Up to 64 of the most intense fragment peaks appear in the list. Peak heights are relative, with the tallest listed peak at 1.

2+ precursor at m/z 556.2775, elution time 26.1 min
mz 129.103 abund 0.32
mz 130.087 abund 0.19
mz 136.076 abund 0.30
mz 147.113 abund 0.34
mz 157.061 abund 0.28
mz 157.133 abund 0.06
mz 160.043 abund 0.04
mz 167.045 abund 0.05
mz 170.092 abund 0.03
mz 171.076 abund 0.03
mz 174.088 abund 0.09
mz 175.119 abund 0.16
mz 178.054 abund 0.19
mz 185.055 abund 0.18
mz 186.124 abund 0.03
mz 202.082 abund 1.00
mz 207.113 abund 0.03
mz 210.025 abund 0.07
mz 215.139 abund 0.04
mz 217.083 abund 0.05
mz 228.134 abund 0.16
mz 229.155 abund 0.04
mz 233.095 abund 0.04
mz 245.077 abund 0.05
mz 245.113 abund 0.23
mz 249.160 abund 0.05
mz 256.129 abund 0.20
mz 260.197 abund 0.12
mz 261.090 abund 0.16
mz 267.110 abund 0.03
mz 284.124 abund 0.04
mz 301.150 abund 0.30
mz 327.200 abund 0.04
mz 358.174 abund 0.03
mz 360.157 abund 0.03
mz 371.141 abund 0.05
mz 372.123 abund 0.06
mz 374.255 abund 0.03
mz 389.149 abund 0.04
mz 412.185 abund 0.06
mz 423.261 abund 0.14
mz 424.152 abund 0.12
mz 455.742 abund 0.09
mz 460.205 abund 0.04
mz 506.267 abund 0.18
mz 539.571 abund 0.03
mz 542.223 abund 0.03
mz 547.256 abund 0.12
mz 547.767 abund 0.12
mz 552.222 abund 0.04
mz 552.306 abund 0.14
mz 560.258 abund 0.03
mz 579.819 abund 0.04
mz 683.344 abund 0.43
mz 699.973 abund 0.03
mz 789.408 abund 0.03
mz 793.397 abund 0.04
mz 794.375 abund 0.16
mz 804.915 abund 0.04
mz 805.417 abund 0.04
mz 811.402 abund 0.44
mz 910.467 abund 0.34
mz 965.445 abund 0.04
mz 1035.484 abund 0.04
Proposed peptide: SNVQMEYIK
Estimated confidence: 0.99
Modified residues: none
Formula: C48H78N12O16S
Monoisotopic mass: 1110.5379 Da
Precursor mass error: +2.2 ppm
Bond coverage: 7 of 8
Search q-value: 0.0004
Protein: Annexin A7 (nxnA, P24639)
Protein positions: 264-272
Measured neutral mass: 1110.540 Da
Fragment ions:
  202.08 b(2)
  811.40 y(6)
  683.34 y(5)
  910.47 y(7)
  147.11 y(1)
  129.10 y(1)-H2O
  136.08 immonium Y
  301.15 b(3)
  130.09 y(1)-NH3
  185.06 b(2)-NH3
  261.09 internal ME
  228.13 internal VQ
  794.38 y(6)-NH3
  552.31 y(4)
  423.26 y(3)
  547.77 precursor-NH3^2+
  260.20 y(2)
  424.15 internal MEY
  174.09 a(2)
  455.74 y(7)^2+
  412.19 b(4)-NH3
  371.14 internal QME-H2O
  284.12 b(3)-NH3
  965.45 b(8)
  233.10 internal ME-CO
  793.40 y(6)-H2O
  389.15 internal QME
  560.26 b(5)

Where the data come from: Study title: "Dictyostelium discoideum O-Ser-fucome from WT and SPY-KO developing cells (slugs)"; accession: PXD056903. The sample originates from Dictyostelium discoideum. Proteins were cut into peptides with trypsin. Spectra were acquired by HCD fragmentation; the instrument was Q Exactive Plus.